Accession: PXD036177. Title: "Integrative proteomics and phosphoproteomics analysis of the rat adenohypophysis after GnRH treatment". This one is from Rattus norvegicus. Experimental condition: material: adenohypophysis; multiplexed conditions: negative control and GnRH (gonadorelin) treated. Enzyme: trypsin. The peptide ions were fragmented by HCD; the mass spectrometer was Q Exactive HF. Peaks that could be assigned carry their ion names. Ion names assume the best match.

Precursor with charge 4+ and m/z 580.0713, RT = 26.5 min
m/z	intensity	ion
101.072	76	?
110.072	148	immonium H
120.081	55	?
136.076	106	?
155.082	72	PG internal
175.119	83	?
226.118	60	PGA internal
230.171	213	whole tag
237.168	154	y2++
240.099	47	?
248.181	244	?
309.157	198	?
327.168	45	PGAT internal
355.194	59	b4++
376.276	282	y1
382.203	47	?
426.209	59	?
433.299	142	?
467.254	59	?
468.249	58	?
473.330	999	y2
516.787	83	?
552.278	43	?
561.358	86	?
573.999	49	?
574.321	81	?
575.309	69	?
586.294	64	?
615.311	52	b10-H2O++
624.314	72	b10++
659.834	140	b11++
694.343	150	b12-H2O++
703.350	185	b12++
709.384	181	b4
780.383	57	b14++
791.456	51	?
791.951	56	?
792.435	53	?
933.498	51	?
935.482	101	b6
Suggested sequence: (+229.16)-VNHEPEPASGASPGATIPK(+229.16)
Probability: 99%
Error: +3.5 ppm | Intensity explained: 61% | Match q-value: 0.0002 | From protein: Myc box-dependent-interacting protein 1 (Bin1, O08839) | Residues: 313-331 | Precursor neutral mass: 2316.256 Da | Stretches of unproven order: V1-E4, P5-E6, P7-G10, P13-G14, A15-I17